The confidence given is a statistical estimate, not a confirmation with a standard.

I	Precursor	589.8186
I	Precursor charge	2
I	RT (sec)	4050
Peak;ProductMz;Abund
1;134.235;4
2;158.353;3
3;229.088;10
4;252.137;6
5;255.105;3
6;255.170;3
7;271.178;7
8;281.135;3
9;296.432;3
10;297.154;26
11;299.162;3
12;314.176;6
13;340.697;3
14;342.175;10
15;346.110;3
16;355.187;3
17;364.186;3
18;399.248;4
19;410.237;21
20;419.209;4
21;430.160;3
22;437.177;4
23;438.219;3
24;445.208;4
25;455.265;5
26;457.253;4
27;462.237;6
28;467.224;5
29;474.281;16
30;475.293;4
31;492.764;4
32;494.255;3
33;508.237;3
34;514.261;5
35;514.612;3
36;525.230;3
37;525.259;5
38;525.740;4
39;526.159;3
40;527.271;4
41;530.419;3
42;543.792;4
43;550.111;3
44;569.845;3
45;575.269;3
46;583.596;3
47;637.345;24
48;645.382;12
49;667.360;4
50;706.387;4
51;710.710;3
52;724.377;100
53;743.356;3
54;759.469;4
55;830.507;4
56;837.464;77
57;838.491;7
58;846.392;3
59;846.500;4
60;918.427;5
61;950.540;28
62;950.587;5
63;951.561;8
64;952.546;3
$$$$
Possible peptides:
1. [Carbamidomethyl]-GNILSYWIR	0.75
Neutral mass: 1177.623 Da
Marked peaks:
* 271.178 = y2-NH3
* 314.176 = a3
* 342.175 = b3
* 364.186 = internal LSY
* 410.237 = y6-H2O++
* 455.265 = b4
* 457.253 = y3-NH3
* 474.281 = y3
* 525.259 = b5-NH3
* 637.345 = y4
* 724.377 = y5
* 837.464 = y6
* 950.540 = y7

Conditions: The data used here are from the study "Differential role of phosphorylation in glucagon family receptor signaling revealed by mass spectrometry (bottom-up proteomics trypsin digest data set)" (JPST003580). Species: Homo sapiens. Sample conditions: strain: FreeStyle 293-F; material: cells; treatment: biotinylated GCGR agonist; dose: 1 µM; time: 10 min. Peptides were generated by digestion with trypsin.